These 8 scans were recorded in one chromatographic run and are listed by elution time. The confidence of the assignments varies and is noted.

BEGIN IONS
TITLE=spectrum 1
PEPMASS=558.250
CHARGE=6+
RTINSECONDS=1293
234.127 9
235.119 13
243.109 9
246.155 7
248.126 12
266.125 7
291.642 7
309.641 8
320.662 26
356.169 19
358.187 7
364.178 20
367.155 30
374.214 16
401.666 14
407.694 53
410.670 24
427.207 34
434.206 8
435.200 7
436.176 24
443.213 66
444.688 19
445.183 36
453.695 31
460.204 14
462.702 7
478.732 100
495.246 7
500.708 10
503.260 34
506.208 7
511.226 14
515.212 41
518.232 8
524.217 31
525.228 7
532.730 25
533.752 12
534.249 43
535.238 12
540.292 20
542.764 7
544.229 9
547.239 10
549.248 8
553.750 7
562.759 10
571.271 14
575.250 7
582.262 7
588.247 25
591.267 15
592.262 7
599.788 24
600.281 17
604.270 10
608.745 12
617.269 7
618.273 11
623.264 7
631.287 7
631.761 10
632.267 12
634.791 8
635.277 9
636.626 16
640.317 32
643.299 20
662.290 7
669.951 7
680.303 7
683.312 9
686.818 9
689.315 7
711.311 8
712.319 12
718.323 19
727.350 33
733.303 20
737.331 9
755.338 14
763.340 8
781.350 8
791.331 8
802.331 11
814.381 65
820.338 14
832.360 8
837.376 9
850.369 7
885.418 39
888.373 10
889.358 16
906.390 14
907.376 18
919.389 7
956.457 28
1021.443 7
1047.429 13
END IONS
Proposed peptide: AGHGHSADSSRQ(+0.98)SGTPHAETSSGGQAASSHEQAR
Confidence in the match: about even, 45%
Other contenders: AGHGHSADSSRQSGTPHAETSSGGQAASSHEQAR at M+1 (about even, 45%)
Interpreted peaks (top candidate): 246.16 is y2 | 374.21 is y3 | 503.26 is y4 | 640.32 is y5 | 320.66 is y5^2+ | 727.35 is y6 | 364.18 is y6^2+ | 814.38 is y7 | 407.69 is y7^2+ | 885.42 is y8 | 443.21 is y8^2+ | 956.46 is y9 | 478.73 is y9^2+ | 542.76 is y10^2+ | 571.27 is y11^2+ | 599.79 is y12^2+ | 643.30 is y13^2+ | 686.82 is y14^2+ | 737.33 is y15^2+ | 837.38 is y17^2+ | 604.27 is y18^3+ | 636.63 is y19^3+ | 689.32 is y21^3+ | 718.32 is y22^3+ | 266.13 is b3 | 460.20 is b5 | 547.24 is b6 | 618.27 is b7 | 309.64 is b7^2+ | 733.30 is b8 | 367.16 is b8^2+ | 820.34 is b9 | 410.67 is b9^2+ | 907.38 is b10 | 434.21 is y8-H2O^2+ | 533.75 is y10-H2O^2+ | 534.25 is y10-NH3^2+ | 562.76 is y11-NH3^2+ | 591.27 is y12-NH3^2+ | 634.79 is y13-NH3^2+ | 802.33 is b9-H2O | 401.67 is b9-H2O^2+ | 889.36 is b10-H2O | 445.18 is b10-H2O^2+ | 588.25 is b12-NH3^2+ | 631.76 is b13-NH3^2+ | 1021.44 is b21-H2O^2+ | 235.12 is internal PH | 243.11 is internal GGQ | 435.20 is internal PHAE | 632.27 is b13-NH3^2+ iso1

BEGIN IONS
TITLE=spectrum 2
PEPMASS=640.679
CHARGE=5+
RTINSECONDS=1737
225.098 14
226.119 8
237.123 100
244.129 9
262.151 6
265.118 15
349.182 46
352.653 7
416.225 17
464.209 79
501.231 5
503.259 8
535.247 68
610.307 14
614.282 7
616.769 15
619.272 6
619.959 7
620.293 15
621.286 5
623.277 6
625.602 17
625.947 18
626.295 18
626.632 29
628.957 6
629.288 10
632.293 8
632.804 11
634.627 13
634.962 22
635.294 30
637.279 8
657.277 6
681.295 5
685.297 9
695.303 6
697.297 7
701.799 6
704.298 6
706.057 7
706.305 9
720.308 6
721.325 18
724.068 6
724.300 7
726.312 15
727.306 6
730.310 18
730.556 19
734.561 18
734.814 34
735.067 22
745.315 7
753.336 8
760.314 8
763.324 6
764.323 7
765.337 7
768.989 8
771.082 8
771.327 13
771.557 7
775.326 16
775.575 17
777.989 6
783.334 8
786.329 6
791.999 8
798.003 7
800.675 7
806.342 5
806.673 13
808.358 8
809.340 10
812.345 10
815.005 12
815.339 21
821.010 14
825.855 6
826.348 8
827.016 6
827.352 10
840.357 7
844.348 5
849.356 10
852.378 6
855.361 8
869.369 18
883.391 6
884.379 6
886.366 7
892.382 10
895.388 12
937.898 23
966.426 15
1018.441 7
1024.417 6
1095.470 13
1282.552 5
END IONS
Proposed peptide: TYDKEQSGDGSRHSGSHHHEASSWADSSR at M+1
Confidence in the match: almost certain, 99%
Share of listed intensity explained: 42%
Backbone bonds with an ion: 19 of 28
Interpreted peaks: 262.15 is y2 | 349.18 is y3 | 464.21 is y4 | 535.25 is y5 | 721.33 is y6 | 808.36 is y7 | 895.39 is y8 | 966.43 is y9 | 1095.47 is y10 | 616.77 is y11^2+ | 685.30 is y12^2+ | 825.86 is y15^2+ | 869.37 is y16^2+ | 937.90 is y17^2+ | 625.60 is y17^3+ | 265.12 is b2 | 637.28 is b5 | 765.34 is b6 | 852.38 is b7 | 1024.42 is b9 | 704.30 is y6-NH3 | 352.65 is y6-NH3^2+ | 745.32 is y13-NH3^2+ | 619.27 is b5-H2O | 237.12 is a2 | 225.10 is internal HS | 244.13 is internal DK | 501.23 is internal DKEQ

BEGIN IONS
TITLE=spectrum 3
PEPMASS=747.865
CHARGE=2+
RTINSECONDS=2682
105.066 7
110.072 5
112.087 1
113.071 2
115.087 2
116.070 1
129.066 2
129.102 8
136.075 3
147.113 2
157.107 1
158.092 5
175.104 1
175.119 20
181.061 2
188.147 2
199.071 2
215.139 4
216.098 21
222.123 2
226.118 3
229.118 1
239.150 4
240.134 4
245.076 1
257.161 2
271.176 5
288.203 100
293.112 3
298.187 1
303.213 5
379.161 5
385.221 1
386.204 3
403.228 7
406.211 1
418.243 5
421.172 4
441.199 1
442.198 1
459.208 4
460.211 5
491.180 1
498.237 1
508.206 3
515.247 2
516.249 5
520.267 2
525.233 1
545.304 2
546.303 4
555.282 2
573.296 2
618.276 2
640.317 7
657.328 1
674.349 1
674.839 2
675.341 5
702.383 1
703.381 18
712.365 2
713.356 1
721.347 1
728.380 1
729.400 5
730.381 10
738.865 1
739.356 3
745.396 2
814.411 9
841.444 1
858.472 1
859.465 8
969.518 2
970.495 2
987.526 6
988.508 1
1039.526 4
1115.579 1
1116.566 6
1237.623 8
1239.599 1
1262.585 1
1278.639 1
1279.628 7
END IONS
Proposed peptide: SQYEQLAEQN(+0.98)RK
Confidence in the match: highly likely, 95%
Share of listed intensity explained: 27%
Backbone bonds with an ion: 9 of 11
Interpreted peaks: 147.11 is y1 | 303.21 is y2 | 418.24 is y3 | 546.30 is y4 | 675.34 is y5 | 859.47 is y7 | 987.53 is y8 | 1116.57 is y9 | 1279.63 is y10 | 640.32 is y10^2+ | 216.10 is b2 | 379.16 is b3 | 508.21 is b4 | 129.10 is y1-H2O | 657.33 is y5-H2O | 969.52 is y8-H2O | 970.50 is y8-NH3 | 199.07 is b2-NH3 | 491.18 is b4-NH3 | 738.87 is precursor-H2O^2+ | 739.36 is precursor-NH3^2+ | 421.17 is internal QYE | 112.09 is R-NH3 immonium | 136.08 is Y immonium

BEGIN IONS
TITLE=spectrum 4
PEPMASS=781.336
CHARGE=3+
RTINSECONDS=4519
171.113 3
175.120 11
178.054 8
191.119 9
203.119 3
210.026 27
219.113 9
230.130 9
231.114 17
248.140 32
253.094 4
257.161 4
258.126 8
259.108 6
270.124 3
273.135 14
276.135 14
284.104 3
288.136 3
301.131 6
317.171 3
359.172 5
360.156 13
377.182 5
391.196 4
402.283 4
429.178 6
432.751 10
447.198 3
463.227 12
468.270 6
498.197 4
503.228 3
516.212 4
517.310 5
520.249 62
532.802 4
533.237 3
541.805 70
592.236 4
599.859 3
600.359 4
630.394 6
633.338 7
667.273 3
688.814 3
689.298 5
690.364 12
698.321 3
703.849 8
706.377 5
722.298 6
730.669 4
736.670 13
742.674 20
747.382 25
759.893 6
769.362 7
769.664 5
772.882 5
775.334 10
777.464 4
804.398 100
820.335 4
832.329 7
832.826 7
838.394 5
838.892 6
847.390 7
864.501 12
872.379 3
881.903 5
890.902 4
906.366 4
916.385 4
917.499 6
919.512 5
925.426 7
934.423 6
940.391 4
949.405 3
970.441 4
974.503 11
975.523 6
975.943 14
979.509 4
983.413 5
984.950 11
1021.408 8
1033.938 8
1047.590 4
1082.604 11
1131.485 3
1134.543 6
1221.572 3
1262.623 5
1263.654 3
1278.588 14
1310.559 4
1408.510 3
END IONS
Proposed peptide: QFTSSS(+79.97)SMKGSC(+57.02)GIGGGIGGGSSR
Confidence in the match: about even, 60%
Other contenders: QFTSSSS(+79.97)MKGSC(+57.02)GIGGGIGGGSSR (less likely, 30%); QFTSS(+79.97)SSMKGSC(+57.02)GIGGGIGGGSSR (less likely, 5%)
Interpreted peaks (top candidate): 175.12 is y1 | 463.23 is y5 | 520.25 is y6 | 633.34 is y7 | 317.17 is y7^2+ | 747.38 is y9 | 804.40 is y10 | 974.50 is y12 | 1134.54 is y13 | 1221.57 is y14 | 1278.59 is y15 | 703.85 is y16^2+ | 769.36 is y17^2+ | 983.41 is y21^2+ | 1033.94 is y22^2+ | 276.14 is b2 | 377.18 is b3 | 940.39 is b19^2+ | 503.23 is y6-NH3 | 847.39 is y19-H3PO4^2+ | 890.90 is y20-H3PO4^2+ | 934.42 is y21-H3PO4^2+ | 984.95 is y22-H3PO4^2+ | 258.13 is b2-H2O | 259.11 is b2-NH3 | 359.17 is b3-H2O | 360.16 is b3-NH3 | 533.24 is b5-H2O | 248.14 is a2 | 775.33 is precursor-H2O^3+ | 171.11 is internal GI

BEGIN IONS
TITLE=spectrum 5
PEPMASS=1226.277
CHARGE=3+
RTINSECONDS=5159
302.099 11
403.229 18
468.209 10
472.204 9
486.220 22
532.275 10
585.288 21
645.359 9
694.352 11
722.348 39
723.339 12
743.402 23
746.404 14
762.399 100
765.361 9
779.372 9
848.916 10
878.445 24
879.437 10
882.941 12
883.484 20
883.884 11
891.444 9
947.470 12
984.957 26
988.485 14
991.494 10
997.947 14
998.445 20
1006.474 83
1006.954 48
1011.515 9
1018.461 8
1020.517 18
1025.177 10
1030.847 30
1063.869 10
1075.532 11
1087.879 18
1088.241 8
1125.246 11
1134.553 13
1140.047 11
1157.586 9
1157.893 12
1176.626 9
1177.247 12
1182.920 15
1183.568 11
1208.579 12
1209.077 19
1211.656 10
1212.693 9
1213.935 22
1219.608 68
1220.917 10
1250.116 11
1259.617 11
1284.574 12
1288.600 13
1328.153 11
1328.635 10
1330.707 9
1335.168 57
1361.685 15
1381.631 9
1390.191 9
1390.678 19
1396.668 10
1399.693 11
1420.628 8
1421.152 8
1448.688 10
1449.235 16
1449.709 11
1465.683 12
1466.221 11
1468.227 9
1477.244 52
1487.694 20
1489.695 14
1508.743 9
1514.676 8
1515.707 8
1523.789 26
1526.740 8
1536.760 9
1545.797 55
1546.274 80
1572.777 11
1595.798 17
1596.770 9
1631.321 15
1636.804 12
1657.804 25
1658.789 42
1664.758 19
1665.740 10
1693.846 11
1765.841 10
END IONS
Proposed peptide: EGDIAVHGVQPGVHEAGKEAGQFGQGVHHTLEQAGK at M+2
Confidence in the match: almost certain, 99%
Share of listed intensity explained: 39%
Backbone bonds with an ion: 25 of 35
Interpreted peaks: 403.23 is y4 | 532.28 is y5 | 645.36 is y6 | 746.40 is y7 | 1020.52 is y9 | 1176.63 is y11 | 1361.69 is y13 | 1508.74 is y14 | 1636.80 is y15 | 1693.85 is y16 | 882.94 is y17^2+ | 947.47 is y18^2+ | 1011.52 is y19^2+ | 1075.53 is y21^2+ | 1140.05 is y22^2+ | 1208.58 is y23^2+ | 1335.17 is y26^2+ | 1477.24 is y29^2+ | 1125.25 is y33^3+ | 302.10 is b3 | 486.22 is b5 | 585.29 is b6 | 722.35 is b7 | 779.37 is b8 | 878.45 is b9 | 1259.62 is b13 | 1596.77 is b16 | 891.44 is b18^2+ | 991.49 is b20^2+ | 1157.59 is b23^2+ | 1250.12 is b25^2+ | 1328.15 is b27^2+ | 1396.67 is b28^2+ | 1515.71 is b30^2+ | 1390.19 is y27-H2O^2+ | 1390.68 is y27-NH3^2+ | 1468.23 is y29-H2O^2+ | 1536.76 is y30-H2O^2+ | 468.21 is b5-H2O | 988.49 is b10-H2O | 694.35 is a7 | 1219.61 is precursor-H2O^3+ | 1209.08 is y23^2+ iso1

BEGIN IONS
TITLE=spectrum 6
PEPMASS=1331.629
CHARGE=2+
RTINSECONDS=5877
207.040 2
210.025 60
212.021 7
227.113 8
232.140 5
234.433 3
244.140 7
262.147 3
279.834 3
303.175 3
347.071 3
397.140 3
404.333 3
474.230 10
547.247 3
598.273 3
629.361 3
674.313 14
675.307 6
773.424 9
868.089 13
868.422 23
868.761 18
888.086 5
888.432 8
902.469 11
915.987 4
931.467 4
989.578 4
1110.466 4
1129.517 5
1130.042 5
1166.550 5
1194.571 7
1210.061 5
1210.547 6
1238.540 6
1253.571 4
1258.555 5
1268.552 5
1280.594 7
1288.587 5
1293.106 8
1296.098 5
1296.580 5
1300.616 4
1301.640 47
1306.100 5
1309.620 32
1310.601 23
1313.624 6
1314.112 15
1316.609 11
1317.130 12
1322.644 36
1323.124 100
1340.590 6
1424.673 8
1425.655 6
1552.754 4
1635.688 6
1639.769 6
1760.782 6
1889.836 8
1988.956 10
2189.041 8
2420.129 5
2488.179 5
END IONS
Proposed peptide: SRTEAESWYQ(+0.98)TKYEELQQTAGR
Confidence in the match: about even, 45%
Other contenders: anything else (about even, 55%)
Interpreted peaks: 232.14 is y2 | 303.18 is y3 | 773.42 is y7 | 902.47 is y8 | 1194.57 is y10 | 1322.64 is y11 | 1552.75 is y13 | 1988.96 is y16 | 2189.04 is y18 | 1210.06 is y20^2+ | 244.14 is b2 | 474.23 is b4 | 674.31 is b6 | 1110.47 is b9 | 1340.59 is b11 | 1760.78 is b14 | 1889.84 is b15 | 227.11 is b2-NH3 | 1323.12 is precursor-NH3^2+

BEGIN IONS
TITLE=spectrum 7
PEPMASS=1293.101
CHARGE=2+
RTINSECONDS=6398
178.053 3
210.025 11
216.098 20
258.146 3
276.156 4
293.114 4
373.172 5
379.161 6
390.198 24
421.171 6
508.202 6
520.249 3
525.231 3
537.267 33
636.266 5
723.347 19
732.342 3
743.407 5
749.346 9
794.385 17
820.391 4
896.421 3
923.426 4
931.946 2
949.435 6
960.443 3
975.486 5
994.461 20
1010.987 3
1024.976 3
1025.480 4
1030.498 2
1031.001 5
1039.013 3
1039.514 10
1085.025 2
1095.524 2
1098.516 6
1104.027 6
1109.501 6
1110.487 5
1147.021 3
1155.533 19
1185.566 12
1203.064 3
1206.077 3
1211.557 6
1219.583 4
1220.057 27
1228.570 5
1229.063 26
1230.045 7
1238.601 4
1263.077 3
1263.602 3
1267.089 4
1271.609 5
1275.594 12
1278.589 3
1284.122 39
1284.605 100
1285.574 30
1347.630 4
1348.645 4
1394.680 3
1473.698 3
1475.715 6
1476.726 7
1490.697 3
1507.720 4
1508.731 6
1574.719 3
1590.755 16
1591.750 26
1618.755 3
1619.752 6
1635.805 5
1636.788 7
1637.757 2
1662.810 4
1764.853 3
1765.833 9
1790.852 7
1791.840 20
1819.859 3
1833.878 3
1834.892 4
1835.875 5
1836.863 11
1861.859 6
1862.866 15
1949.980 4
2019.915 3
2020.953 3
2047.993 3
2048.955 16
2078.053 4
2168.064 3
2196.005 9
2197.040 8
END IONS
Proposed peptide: SQYEQLAEQN(+0.98)RKDAEAWFNEK
Confidence in the match: about even, 50%
Other contenders: SQYEQLAEQNR(+0.98)KDAEAWFNEK (less likely, 5%); anything else (about even, 45%)
Interpreted peaks (top candidate): 276.16 is y2 | 390.20 is y3 | 537.27 is y4 | 723.35 is y5 | 794.39 is y6 | 923.43 is y7 | 994.46 is y8 | 1109.50 is y9 | 1508.73 is y12 | 1636.79 is y13 | 1765.83 is y14 | 1836.86 is y15 | 1949.98 is y16 | 975.49 is y16^2+ | 1039.51 is y17^2+ | 1104.03 is y18^2+ | 1185.57 is y19^2+ | 216.10 is b2 | 379.16 is b3 | 508.20 is b4 | 636.27 is b5 | 749.35 is b6 | 820.39 is b7 | 949.44 is b8 | 1348.65 is b11 | 1476.73 is b12 | 1591.75 is b13 | 1662.81 is b14 | 1791.84 is b15 | 896.42 is b15^2+ | 1862.87 is b16 | 931.95 is b16^2+ | 2048.96 is b17 | 1024.98 is b17^2+ | 2196.01 is b18 | 1098.52 is b18^2+ | 1155.53 is b19^2+ | 1220.06 is b20^2+ | 258.15 is y2-H2O | 373.17 is y3-NH3 | 520.25 is y4-NH3 | 1219.58 is y10-H2O | 1490.70 is y12-H2O | 1618.76 is y13-H2O | 1619.75 is y13-NH3 | 1819.86 is y15-NH3 | 1030.50 is y17-H2O^2+ | 1031.00 is y17-NH3^2+ | 1095.52 is y18-NH3^2+ | 1574.72 is b13-NH3 | 1147.02 is b19-NH3^2+ | 1211.56 is b20-NH3^2+ | 2020.95 is a17 | 1284.12 is precursor-H2O^2+ | 1284.61 is precursor-NH3^2+ | 293.11 is internal YE | 1025.48 is b17^2+ iso1

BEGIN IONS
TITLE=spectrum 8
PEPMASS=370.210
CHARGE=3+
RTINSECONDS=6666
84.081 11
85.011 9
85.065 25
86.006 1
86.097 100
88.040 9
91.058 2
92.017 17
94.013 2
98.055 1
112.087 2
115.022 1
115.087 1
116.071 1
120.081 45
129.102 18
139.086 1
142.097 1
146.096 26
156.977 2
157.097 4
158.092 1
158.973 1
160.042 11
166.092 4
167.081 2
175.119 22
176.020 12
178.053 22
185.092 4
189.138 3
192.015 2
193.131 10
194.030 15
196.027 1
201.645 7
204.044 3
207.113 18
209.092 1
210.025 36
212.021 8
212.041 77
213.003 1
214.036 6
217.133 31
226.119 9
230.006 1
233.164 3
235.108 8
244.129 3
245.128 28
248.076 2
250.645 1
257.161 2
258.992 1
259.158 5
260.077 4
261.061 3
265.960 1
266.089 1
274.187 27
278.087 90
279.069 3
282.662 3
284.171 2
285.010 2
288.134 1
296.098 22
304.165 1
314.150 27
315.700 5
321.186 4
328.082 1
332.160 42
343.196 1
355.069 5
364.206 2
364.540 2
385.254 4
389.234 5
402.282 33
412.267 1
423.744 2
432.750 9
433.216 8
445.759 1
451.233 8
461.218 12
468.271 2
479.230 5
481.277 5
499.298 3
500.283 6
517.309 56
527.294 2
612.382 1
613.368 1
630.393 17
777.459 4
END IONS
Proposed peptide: (+26.02)-FASFIDKVR
Confidence in the match: highly likely, 85%
Other contenders: anything else (less likely, 15%)
Share of listed intensity explained: 56%
Backbone bonds with an ion: 8 of 8
Interpreted peaks: 175.12 is y1 | 274.19 is y2 | 402.28 is y3 | 201.65 is y3^2+ | 517.31 is y4 | 259.16 is y4^2+ | 630.39 is y5 | 315.70 is y5^2+ | 777.46 is y6 | 389.23 is y6^2+ | 432.75 is y7^2+ | 468.27 is y8^2+ | 245.13 is b2 | 332.16 is b3 | 479.23 is b4 | 158.09 is y1-NH3 | 257.16 is y2-NH3 | 385.25 is y3-NH3 | 193.13 is y3-NH3^2+ | 499.30 is y4-H2O | 500.28 is y4-NH3 | 250.65 is y4-NH3^2+ | 612.38 is y5-H2O | 613.37 is y5-NH3 | 423.74 is y7-H2O^2+ | 314.15 is b3-H2O | 461.22 is b4-H2O | 146.10 is a1 | 217.13 is a2 | 304.17 is a3 | 451.23 is a4 | 364.21 is precursor-H2O^3+ | 207.11 is internal SF-CO | 235.11 is internal SF | 244.13 is internal DK | 343.20 is internal DKV | 84.08 is K-NH3 immonium | 86.10 is L/I immonium | 88.04 is D immonium | 112.09 is R-NH3 immonium | 120.08 is F immonium | 364.54 is precursor-H2O^3+ iso1

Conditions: The sample is from Homo sapiens. The study examines how the respiratory sensitizer phthalic anhydride chemically modifies proteins in a reconstructed human epidermis model. Epidermis samples topically exposed to 13C-labelled phthalic anhydride were analysed by shotgun proteomics to find haptenated residues, alongside a control sample. Experimental condition: material: reconstructed human epidermis. Digestion was done with trypsin. Instrument used: Q Exactive HF.